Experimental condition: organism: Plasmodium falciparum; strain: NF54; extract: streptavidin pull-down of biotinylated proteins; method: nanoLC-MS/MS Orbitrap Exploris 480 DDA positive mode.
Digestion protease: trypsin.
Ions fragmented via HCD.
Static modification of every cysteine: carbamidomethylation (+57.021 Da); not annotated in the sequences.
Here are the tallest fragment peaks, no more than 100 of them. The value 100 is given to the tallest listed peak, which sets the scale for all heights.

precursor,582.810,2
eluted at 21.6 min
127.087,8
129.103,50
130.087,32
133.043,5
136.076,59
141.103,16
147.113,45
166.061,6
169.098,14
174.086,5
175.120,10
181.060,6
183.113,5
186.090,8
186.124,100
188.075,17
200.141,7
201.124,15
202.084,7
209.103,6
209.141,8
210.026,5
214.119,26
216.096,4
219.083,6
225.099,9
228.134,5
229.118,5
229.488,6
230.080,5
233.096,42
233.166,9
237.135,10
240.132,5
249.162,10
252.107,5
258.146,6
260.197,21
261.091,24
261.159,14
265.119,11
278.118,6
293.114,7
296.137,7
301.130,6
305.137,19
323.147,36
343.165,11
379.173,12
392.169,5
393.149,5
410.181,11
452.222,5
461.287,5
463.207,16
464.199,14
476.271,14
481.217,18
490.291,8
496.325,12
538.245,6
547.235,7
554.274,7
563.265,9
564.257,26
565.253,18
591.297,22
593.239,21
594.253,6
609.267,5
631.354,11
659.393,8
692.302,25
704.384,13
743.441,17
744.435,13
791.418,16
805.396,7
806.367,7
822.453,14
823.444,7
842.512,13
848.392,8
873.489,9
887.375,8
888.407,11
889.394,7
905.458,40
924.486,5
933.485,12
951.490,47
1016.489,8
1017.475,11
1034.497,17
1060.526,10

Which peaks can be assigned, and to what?
y1 = 147.113, y2 = 260.197, y4 = 496.325, y5 = 659.393, y6 = 822.453, y7 = 951.490, b2 = 214.119, b3 = 343.165, y1-18 = 129.103, y1-17 = 130.087, y7-18 = 933.485, a2 = 186.124, internal-YYHV = 563.265, internal-EYYH = 593.239, Y immonium = 136.076

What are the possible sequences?
NVEYYHVIK, probability 99%
Looks chimeric with: MENSIDSELK/2 at m/z 583.28, with b2 = 261.091, y4 = 476.271, y5 = 591.297, y6 = 704.384, y7 = 791.418, y8 = 905.458, y9 = 1034.497